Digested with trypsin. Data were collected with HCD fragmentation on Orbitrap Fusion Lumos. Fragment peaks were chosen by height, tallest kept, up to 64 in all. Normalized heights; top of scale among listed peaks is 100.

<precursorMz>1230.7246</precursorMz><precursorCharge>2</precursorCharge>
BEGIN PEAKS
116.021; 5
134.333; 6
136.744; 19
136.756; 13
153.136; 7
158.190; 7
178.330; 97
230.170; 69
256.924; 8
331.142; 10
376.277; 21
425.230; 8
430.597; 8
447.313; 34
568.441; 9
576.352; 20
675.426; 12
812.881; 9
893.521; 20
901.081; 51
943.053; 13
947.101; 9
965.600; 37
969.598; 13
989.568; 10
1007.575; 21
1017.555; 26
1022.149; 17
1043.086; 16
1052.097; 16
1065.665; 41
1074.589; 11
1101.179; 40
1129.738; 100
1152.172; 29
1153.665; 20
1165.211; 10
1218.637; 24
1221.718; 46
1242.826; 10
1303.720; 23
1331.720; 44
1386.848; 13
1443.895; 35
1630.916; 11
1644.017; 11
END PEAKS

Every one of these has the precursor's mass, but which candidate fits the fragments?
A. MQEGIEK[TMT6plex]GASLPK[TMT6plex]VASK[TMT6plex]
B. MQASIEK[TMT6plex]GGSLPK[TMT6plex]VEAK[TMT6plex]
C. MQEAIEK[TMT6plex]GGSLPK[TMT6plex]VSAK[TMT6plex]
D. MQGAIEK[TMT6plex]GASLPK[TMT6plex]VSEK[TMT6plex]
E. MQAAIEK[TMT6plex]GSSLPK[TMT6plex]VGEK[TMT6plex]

Option B. Match counts for b and y ions: 4 for A, 22 for B, 6 for C, 4 for D and 6 for E.

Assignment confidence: 99%
Assigned peaks: {"376.28": "y1", "447.31": "y2", "576.35": "y3", "675.43": "y4", "1129.74": "y6", "1242.83": "y7", "1443.90": "y10", "901.08": "y11 2+", "965.60": "y12 2+", "1022.15": "y13 2+", "1065.67": "y14 2+", "1101.18": "y15 2+", "1165.21": "y16 2+", "331.14": "b3", "1017.56": "b7", "1074.59": "b8", "1218.64": "b10", "1331.72": "b11", "893.52": "b13 2+", "943.05": "b14 2+", "1007.58": "b15 2+", "1043.09": "b16 2+", "989.57": "a7", "1303.72": "a11", "1221.72": "p-H2O 2+", "230.17": "tag ion"}